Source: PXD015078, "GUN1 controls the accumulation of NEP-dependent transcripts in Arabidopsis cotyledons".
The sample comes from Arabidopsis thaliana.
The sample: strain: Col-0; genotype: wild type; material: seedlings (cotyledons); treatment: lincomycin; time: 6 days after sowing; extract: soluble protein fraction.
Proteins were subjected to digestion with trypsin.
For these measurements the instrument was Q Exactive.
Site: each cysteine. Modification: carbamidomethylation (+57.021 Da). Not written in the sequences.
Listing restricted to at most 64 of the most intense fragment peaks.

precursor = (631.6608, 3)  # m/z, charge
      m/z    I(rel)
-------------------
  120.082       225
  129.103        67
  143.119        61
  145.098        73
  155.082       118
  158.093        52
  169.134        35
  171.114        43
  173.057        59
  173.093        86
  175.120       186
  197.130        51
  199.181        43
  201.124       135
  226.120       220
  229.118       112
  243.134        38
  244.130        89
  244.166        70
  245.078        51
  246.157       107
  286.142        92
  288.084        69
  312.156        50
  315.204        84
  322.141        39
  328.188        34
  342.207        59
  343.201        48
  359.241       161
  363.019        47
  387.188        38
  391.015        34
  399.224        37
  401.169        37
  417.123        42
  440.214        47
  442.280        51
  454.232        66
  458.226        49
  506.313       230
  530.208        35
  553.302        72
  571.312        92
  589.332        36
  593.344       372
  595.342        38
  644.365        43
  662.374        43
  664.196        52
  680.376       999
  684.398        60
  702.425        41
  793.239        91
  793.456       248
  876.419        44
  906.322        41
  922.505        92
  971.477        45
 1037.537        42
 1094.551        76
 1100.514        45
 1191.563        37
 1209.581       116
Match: ATAVDLLDGDELSSFLAR (very high, 99%)
Modified residues: none
Residues whose order the peaks leave open: A1-T2
Fragment annotation:
ion	m/z
y6	680.376
y5	593.344
y7	793.456
y4	506.313
imm. F	120.082
b3-H2O	226.120
y1	175.120
y3	359.241
internal LS	201.124
b2-H2O	155.082
y11	1209.581
internal DL	229.118
y2	246.157
b6	571.312
y8	922.505
internal AVD	286.142
b3	244.130
b2	173.093
a4	315.204
y10	1094.551
a2	145.098
b6-H2O	553.302
internal DGD	288.084
internal AV-CO	143.119
b7	684.398
internal DG	173.057
internal DLL	342.207
y1-NH3	158.093
internal DE	245.078
b5	458.226
b4	343.201
b5-H2O	440.214
b10	971.477
b11	1100.514
internal AV	171.114
y6-H2O	662.374
y9	1037.537
internal SSF	322.141
internal EL	243.134
internal TAVD	387.188
y11-H2O	1191.563
internal AVDL	399.224
internal LDGD	401.169
internal VDL	328.188